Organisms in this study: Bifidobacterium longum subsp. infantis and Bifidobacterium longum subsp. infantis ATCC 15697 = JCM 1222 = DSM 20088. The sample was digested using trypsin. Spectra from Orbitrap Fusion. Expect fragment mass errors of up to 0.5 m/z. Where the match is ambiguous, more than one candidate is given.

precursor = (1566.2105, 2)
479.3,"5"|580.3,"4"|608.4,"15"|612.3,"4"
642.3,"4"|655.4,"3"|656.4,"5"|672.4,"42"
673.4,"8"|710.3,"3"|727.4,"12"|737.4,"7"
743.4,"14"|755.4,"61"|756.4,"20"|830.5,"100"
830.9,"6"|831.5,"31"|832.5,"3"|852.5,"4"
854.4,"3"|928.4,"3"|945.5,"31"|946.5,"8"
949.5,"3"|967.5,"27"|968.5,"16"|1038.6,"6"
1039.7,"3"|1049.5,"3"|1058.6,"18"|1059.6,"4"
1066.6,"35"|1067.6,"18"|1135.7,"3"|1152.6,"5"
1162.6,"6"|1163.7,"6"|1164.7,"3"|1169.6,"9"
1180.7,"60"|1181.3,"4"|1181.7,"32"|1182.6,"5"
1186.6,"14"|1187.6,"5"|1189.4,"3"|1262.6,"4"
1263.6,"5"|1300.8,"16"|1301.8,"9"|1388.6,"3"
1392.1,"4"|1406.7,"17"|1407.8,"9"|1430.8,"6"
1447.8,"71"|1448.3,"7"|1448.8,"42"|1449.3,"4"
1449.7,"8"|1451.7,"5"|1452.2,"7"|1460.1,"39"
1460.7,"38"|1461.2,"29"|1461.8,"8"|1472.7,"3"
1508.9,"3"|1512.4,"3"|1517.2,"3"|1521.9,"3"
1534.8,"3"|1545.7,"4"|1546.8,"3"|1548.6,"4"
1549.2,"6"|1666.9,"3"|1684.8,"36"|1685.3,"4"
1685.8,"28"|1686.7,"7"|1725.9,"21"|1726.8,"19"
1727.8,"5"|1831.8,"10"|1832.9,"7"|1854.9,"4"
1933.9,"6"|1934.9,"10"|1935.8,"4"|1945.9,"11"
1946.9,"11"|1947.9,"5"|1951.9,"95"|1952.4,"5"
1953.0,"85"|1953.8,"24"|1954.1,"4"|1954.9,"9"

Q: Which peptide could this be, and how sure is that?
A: VLHEEFPDVNPEYDFNQIDSAPEEAAR (prob. 0.99)

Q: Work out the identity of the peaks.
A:
* 479.3 = b(4)+
* 580.3 = a(5)+
* 608.4 = b(5)+
* 655.4 = y(6)-NH3+
* 672.4 = y(6)+
* 673.4 = y(6)+ isotope
* 727.4 = a(6)+
* 737.4 = b(6)-H2O+
* 743.4 = y(7)+
* 755.4 = b(6)+
* 756.4 = b(6)+ isotope
* 830.5 = y(8)+
* 852.5 = b(7)+
* 945.5 = y(9)+
* 946.5 = y(9)+ isotope
* 949.5 = b(8)-H2O+
* 967.5 = b(8)+
* 968.5 = b(8)+ isotope
* 1038.6 = a(9)+
* 1058.6 = y(10)+
* 1059.6 = y(10)+ isotope
* 1066.6 = b(9)+
* 1067.6 = b(9)+ isotope
* 1152.6 = a(10)+
* 1162.6 = b(10)-H2O+
* 1163.7 = b(10)-NH3+
* 1164.7 = b(10)-NH3+ isotope
* 1169.6 = y(11)-NH3+
* 1180.7 = b(10)+
* 1186.6 = y(11)+
* 1187.6 = y(11)+ isotope
* 1262.6 = y(22)++
* 1300.8 = y(12)+
* 1301.8 = y(12)+ isotope
* 1388.6 = b(12)-H2O+
* 1406.7 = b(12)+
* 1407.8 = b(12)+ isotope
* 1430.8 = y(13)-NH3+
* 1447.8 = y(13)+
* 1460.1 = y(25)++
* 1545.7 = y(14)-NH3+
* 1546.8 = y(14)-NH3+ isotope
* 1666.9 = b(14)-H2O+
* 1684.8 = b(14)+
* 1725.9 = y(15)+
* 1726.8 = y(15)+ isotope
* 1831.8 = b(15)+
* 1832.9 = b(15)+ isotope
* 1854.9 = y(16)+
* 1933.9 = y(17)-H2O+
* 1934.9 = y(17)-NH3+
* 1935.8 = y(17)-NH3+ isotope
* 1945.9 = b(16)+
* 1946.9 = b(16)+ isotope
* 1951.9 = y(17)+

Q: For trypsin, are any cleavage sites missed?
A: None were missed.